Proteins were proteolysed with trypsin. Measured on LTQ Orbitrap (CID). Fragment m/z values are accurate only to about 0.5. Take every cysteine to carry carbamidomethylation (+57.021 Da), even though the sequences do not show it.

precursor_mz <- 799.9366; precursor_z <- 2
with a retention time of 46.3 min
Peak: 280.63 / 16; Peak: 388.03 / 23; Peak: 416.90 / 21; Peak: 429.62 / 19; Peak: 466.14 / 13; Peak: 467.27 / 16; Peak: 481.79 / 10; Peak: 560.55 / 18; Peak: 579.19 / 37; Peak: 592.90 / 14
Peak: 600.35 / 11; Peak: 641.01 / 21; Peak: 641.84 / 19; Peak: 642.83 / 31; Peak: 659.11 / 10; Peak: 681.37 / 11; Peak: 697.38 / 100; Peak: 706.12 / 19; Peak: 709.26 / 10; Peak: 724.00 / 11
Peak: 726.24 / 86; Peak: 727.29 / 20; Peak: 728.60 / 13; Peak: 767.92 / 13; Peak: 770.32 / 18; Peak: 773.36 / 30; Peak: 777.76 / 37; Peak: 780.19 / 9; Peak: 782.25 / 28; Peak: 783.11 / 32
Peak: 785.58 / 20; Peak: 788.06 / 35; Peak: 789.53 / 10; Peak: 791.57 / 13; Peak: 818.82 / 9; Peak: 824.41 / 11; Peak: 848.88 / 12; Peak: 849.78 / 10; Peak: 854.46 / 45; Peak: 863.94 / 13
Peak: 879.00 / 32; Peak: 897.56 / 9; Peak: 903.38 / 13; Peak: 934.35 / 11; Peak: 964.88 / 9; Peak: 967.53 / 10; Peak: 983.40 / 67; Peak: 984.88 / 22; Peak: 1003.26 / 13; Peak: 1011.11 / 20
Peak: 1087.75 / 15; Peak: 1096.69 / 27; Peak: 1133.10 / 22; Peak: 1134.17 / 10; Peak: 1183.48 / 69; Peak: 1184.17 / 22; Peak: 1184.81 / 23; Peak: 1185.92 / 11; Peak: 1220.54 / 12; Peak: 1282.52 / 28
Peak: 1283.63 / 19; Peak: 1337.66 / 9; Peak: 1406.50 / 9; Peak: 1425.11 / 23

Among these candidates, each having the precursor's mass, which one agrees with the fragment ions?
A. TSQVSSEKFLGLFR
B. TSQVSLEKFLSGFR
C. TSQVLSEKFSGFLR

B, peptide TSQVSLEKFLSGFR.

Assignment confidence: confident, 99%
Explained peaks: 466.14 is y4 | 579.19 is y5 | 726.24 is y6 | 854.46 is y7 | 983.40 is y8 | 1096.69 is y9 | 1183.48 is y10 | 1282.52 is y11 | 706.12 is y12++ | 1220.54 is b11 | 709.26 is y6-NH3 | 1406.50 is b13-H2O | 388.03 is a4 | 1283.63 is y11 13C